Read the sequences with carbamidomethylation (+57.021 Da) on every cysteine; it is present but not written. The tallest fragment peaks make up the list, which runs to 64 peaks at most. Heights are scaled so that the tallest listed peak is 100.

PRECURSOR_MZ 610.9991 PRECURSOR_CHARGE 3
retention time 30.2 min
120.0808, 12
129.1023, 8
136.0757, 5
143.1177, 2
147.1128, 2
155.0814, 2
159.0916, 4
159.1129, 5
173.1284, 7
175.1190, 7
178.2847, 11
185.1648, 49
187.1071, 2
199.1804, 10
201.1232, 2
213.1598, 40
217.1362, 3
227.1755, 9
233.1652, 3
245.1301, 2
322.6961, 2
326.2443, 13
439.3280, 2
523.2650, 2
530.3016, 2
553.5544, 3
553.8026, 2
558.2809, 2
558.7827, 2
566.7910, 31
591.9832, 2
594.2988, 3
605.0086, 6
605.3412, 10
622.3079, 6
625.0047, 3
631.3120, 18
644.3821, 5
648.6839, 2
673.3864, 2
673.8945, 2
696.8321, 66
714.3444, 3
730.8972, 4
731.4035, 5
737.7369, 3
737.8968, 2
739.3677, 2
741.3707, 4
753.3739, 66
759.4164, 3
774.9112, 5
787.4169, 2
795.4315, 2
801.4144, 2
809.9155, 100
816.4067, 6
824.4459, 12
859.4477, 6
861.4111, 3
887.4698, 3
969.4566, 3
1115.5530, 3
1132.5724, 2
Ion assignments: 175.1190 is y1, 644.3821 is y5, 322.6961 is y5^2, 759.4164 is y6, 1132.5724 is y9, 566.7910 is y9^2, 631.3120 is y10^2, 696.8321 is y11^2, 753.3739 is y12^2, 809.9155 is y13^2, 859.4477 is y14^2, 213.1598 is b2, 326.2443 is b3, 439.3280 is b4, 1115.5530 is y9-NH3, 558.2809 is y9-NH3^2, 622.3079 is y10-H2O^2, 185.1648 is a2, 199.1804 is int. IL-CO, 217.1362 is int. LM-CO, 227.1755 is int. IL, 245.1301 is int. LM, 120.0808 is immonium F, 558.7827 is y9-NH3^2 13C
Shortlist:
1. LVILMEPFEDALRER: confident, 99%
PTMs: none
Calculated monoisotopic mass: 1829.9710 Da
Error: +2.5 ppm
Share of listed intensity explained: 75%
Bonds covered: 9 of 14
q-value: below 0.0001
Organism: Mus musculus
Precursor neutral mass: 1829.975 Da
Residues whose order the peaks leave open: P7-E9, A11-E14

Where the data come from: Derived from Mus musculus. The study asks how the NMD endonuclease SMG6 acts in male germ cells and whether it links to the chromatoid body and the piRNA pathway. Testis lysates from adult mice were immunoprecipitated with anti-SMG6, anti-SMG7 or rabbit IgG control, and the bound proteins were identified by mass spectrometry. Experimental condition: material: chromatoid body from testis; genotype: Smg6 germ-cell conditional knockout (Ngn3-Cre); extract: DDX4 immunoprecipitation (chromatoid body isolation). Proteolytic enzyme: trypsin. Instrument: LTQ Orbitrap Elite (fragmentation by HCD).